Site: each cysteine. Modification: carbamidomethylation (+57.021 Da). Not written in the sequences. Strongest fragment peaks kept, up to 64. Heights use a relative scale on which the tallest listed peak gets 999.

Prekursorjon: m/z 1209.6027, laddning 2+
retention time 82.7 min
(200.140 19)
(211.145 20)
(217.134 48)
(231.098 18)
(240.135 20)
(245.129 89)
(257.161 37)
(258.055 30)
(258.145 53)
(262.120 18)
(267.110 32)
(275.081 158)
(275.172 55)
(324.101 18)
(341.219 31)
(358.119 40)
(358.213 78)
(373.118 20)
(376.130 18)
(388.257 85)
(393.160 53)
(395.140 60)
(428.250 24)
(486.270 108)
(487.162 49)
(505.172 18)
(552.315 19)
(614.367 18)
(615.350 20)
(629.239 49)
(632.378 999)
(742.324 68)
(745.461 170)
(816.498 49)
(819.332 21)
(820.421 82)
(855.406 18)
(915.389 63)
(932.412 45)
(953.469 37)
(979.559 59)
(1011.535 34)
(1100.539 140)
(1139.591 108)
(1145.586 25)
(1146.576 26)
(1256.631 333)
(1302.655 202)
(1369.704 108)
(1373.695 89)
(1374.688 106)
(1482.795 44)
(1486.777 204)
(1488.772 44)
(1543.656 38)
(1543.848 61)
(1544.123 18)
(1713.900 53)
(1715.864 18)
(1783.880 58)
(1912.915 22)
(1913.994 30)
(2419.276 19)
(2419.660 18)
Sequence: NCTESLNILAYCYALPFLQK
Reliability: 0.99
Matched intensity: 68%
Cleavages seen: 15 of 19
Neutral mass: 2417.191 Da
Stretches of unproven order: N1-C2, S5-L6, P16-F17, Q19-K20
Fragment matches:
211.15  int(LP)
217.13  int(PF-CO)
231.10  int(TE)
245.13  int(PF)
257.16  y2-H2O
258.06  b2-NH3
258.15  y2-NH3
275.08  b2
275.17  y2
324.10  int(YC)
341.22  int(LNI)
358.12  b3-H2O
358.21  int(LPF)
376.13  b3
388.26  y3
395.14  int(AYC)
428.25  int(SLNI)
486.27  int(PFLQ)
487.16  b4-H2O
505.17  b4
615.35  y5-NH3
632.38  y5
745.46  y6
816.50  y7
819.33  b7
915.39  b8-NH3
932.41  b8
979.56  y8
1139.59  y9
1302.66  y10
1373.70  y11
1374.69  y11 13C
1486.78  y12
1713.90  y14
Probable second peptide in the scan: FMNIEGEDLIGVFSANEYLTR (2+, m/z 1209.58): b3 393.16, y4 552.32, y8 953.47, y9 1100.54, y11 1256.63, y12 1369.70, y13 1482.80, y16 1783.88

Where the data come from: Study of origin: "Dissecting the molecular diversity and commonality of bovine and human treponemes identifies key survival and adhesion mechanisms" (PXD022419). Recorded for this sample: organism: Treponema phagedenis; material: cell pellet. Enzyme used for proteolysis: trypsin. The experiment used Q Exactive as its mass spectrometer.